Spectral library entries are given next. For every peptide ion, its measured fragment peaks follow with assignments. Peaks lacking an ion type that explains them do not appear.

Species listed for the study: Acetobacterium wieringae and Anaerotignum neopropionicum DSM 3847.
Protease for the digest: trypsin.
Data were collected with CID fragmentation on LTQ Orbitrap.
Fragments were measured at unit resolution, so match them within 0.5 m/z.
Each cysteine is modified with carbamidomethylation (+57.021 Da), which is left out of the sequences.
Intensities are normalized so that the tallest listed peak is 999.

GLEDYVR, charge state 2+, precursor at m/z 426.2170
(681.47, 999) [y5]
(677.37, 111) [b6]
(552.39, 520) [y4]
(437.34, 174) [y3]
(417.37, 288) [precursor-H2O 2+]
(415.07, 153) [b4]
(341.34, 148) [y5 2+]
(300.23, 104) [b3]
(274.28, 55) [y2]
(175.13, 71) [y1]
(143.05, 212) [a2]
How sure: strong

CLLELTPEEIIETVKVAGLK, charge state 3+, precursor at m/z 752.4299
(1048.27, 31) [y19 2+]
(991.83, 999) [y18 2+]
(982.41, 63) [y18-H2O 2+]
(935.20, 647) [y17 2+]
(870.42, 430) [y16 2+]
(861.55, 50) [y16-H2O 2+]
(813.92, 268) [y15 2+]
(650.39, 27) [y12 2+]
(629.21, 18) [b5]
(601.23, 36) [a5]
(516.08, 22) [b4]
(388.51, 25) [b3 13C]
(387.33, 88) [b3]
(273.92, 86) [b2]
(246.03, 96) [a2]
How sure: strong

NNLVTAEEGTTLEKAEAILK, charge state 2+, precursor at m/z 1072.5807
(1867.83, 124) [b18-NH3]
(1802.82, 155) [y17]
(1703.70, 999) [y16]
(1700.92, 175) [b16]
(1685.67, 75) [y16-H2O]
(1602.85, 431) [y15]
(1571.93, 92) [b15]
(1531.75, 618) [y14]
(1513.72, 158) [y14-H2O]
(1402.78, 585) [y13]
(1384.83, 223) [y13-H2O]
(1372.70, 129) [b13]
(1274.59, 97) [y12 13C]
(1273.63, 773) [y12]
(1256.64, 87) [y12-NH3]
(1255.50, 78) [y12-H2O]
(1216.69, 123) [y11]
(1115.73, 173) [y10]
(1112.56, 73) [b11-H2O]
(1063.52, 100) [precursor-H2O 2+]
(1014.50, 271) [y9]
(958.75, 188) [y18 2+]
(942.94, 128) [b18 2+]
(910.35, 87) [b9-H2O]
(902.13, 187) [y17 2+]
(901.35, 121) [y8]
(893.18, 143) [y17-H2O 2+]
(886.67, 95) [b17 2+]
(871.32, 98) [b8]
(852.49, 404) [y16 2+]
(802.18, 81) [y15 2+]
(772.66, 156) [y7]
(766.62, 155) [y14 2+]
(724.40, 76) [b7-H2O]
(626.17, 78) [y6-H2O]
(444.43, 180) [y4]
How sure: very strong